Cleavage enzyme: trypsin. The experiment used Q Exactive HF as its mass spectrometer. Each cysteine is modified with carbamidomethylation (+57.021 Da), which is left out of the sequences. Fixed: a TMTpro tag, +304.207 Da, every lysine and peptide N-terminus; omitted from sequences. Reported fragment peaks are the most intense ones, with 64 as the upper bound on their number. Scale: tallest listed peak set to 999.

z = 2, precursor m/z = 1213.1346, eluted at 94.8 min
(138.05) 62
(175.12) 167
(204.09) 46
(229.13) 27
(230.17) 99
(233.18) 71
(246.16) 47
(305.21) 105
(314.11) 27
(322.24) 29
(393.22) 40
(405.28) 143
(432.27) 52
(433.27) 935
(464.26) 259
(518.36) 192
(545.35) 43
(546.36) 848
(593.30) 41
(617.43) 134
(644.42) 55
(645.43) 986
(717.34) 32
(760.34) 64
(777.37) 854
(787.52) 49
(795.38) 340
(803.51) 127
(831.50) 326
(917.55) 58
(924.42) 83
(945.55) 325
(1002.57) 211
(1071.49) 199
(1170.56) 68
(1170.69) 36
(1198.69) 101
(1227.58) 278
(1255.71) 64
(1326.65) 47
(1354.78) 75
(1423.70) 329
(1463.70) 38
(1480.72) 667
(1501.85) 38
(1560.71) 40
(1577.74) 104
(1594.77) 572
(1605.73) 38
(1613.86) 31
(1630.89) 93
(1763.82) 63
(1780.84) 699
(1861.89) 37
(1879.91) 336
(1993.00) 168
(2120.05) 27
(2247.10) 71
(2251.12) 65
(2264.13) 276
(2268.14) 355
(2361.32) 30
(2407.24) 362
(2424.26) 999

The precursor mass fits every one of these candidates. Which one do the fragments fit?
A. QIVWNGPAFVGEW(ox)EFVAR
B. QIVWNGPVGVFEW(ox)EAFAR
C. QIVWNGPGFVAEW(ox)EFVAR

B fits best. How many b and y ions does each candidate match? 16 for A, 28 for B and 16 for C.

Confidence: 90%
Fragment assignments: {"175.12": "y1+", "229.13": "y2-NH3+", "246.16": "y2+", "305.21": "tag ion", "393.22": "y3+", "405.28": "a1+", "433.27": "b1+", "464.26": "y4+", "518.36": "a2+", "546.36": "b2+", "593.30": "y5+", "617.43": "a3+", "645.43": "b3+", "777.37": "y6-H2O+", "795.38": "y6+", "803.51": "a4+", "831.50": "b4+", "917.55": "a5+", "924.42": "y7+", "945.55": "b5+", "1002.57": "b6+", "1071.49": "y8+", "1170.56": "y9+", "1170.69": "a8+", "1198.69": "b8+", "1227.58": "y10+", "1255.71": "b9+", "1326.65": "y11+", "1354.78": "b10+", "1423.70": "y12+", "1463.70": "y13-NH3+", "1480.72": "y13+", "1501.85": "b11+", "1577.74": "y14-NH3+", "1594.77": "y14+", "1613.86": "b12-NH3+", "1630.89": "b12+", "1763.82": "y15-NH3+", "1780.84": "y15+", "1861.89": "y16-H2O+", "1879.91": "y16+", "1993.00": "y17+"}